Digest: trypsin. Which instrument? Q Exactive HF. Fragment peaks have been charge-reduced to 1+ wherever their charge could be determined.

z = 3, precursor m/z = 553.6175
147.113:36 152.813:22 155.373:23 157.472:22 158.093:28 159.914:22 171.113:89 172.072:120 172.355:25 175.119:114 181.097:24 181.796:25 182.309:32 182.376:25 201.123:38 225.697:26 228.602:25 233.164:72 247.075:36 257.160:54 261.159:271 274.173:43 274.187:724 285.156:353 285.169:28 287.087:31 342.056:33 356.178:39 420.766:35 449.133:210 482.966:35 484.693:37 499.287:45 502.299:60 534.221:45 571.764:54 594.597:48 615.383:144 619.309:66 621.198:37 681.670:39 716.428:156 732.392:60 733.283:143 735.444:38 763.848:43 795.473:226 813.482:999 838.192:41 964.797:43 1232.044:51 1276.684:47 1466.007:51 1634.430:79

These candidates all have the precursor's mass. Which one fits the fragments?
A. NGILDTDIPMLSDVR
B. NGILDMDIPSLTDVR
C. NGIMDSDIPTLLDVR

C, which is NGIMDSDIPTLLDVR. Count of matched b and y ions: 4 for A, 4 for B and 9 for C.

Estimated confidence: confident, 99%
Fragment ions: 158.093 = y1-17, 171.113 = internal GI, 172.072 = b2, 175.119 = y1, 247.075 = internal MD, 257.160 = a3, 274.187 = y2, 285.156 = b3, 449.133 = internal MDSD, 502.299 = y4, 615.383 = y5, 716.428 = y6, 733.283 = b7, 795.473 = y7-18, 813.482 = y7